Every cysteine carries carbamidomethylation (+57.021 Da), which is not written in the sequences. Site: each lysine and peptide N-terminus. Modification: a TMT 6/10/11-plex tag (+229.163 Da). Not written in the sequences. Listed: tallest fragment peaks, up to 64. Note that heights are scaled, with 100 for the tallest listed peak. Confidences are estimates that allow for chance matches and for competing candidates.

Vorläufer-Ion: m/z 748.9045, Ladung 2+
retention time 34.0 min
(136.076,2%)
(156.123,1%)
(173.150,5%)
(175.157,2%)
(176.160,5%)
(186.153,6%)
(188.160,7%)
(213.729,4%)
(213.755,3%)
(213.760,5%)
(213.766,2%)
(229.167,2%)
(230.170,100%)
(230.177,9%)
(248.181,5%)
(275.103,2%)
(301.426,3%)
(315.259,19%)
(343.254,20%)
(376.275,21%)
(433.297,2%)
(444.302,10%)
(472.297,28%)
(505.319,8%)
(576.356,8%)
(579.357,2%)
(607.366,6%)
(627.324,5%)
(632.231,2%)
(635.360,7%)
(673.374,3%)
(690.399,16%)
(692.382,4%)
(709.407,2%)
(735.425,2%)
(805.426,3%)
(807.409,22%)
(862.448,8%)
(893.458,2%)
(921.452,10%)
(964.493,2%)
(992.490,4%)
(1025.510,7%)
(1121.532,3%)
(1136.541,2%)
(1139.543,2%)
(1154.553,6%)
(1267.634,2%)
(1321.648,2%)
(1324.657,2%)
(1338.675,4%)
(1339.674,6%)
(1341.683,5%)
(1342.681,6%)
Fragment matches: y_1 +K (376.28), y_2 +E (505.32), y_3 +A (576.36), y_4 +N (690.40), y_5 +D (805.43), y_6 +G (862.45), y_7 +Y (1025.51), y_8 +E (1154.55), b_1 +L (343.25), b_2 +E (472.30), b_3 +Y (635.36), b_4 +G (692.38), b_5 +D (807.41), b_6 +N (921.45), b_7 +A (992.49), b_8 +E (1121.53), y_4-NH3 (673.37), y_8-H2O (1136.54), a_1 (315.26), a_2 (444.30), a_3 (607.37), a_6 (893.46), a_7 (964.49), Y immonium (136.08), cleaved tag (230.17)
ID: LEYGDNAEK
Conf.: almost certain
Mods: only the fixed ones; Molecular formula: C60[13C]8H107N13[15N]2O22; Theoretical neutral mass: 1495.7924 Da; Precursor mass error: +1.4 ppm; Share of listed intensity explained: 75%; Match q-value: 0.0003

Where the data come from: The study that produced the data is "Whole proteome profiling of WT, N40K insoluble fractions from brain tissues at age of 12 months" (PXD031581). Sample source (organism): Mus musculus. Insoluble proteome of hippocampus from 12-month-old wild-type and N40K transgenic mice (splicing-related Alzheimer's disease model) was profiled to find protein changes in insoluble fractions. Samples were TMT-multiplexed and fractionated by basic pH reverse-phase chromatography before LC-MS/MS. Protease used: trypsin. Fragmentation by HCD; spectra measured on Q Exactive HF.